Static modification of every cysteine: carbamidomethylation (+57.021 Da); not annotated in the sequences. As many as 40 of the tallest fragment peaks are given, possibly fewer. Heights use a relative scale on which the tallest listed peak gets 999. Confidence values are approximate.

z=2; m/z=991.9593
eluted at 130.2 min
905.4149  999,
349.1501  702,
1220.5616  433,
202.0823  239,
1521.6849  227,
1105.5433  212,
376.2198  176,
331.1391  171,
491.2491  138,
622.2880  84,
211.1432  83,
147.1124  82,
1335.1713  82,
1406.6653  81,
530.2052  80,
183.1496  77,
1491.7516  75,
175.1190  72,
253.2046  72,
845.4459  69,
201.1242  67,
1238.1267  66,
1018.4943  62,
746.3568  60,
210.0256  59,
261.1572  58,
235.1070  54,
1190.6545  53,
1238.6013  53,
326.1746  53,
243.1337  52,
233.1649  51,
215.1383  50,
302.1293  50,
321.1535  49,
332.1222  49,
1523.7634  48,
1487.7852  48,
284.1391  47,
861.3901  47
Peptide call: NSFIDSVDSLPWMDGATK 99%
Calculated mass: 1981.9091 Da
Intensity explained: 79%
Backbone bonds with an ion: 12 of 17
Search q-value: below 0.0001
Source protein: Uncharacterized protein (NEMVEDRAFT_v1g116629, A7SFL4)
Protein's organism: Nematostella vectensis
Observed mass: 1981.904 Da
Residues whose order the peaks leave open: N1-S2, S6-V7, P11-W12, G15-T17
Peaks accounted for:
147.1124	y1
183.1496	LP-CO internal
201.1242	SL internal
202.0823	b2
211.1432	LP internal
235.1070	SF internal
284.1391	PW internal
321.1535	a3
331.1391	b3-H2O
332.1222	b3-NH3
349.1501	b3
376.2198	y4
491.2491	y5
530.2052	PWMD internal
622.2880	y6
905.4149	y8
1018.4943	y9
1105.5433	y10
1220.5616	y11
1406.6653	y13
1521.6849	y14

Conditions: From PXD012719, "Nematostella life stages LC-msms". The sample was taken from Nematostella vectensis. Proteolytic enzyme: trypsin. MS instrument: Q Exactive | fragmentation: HCD.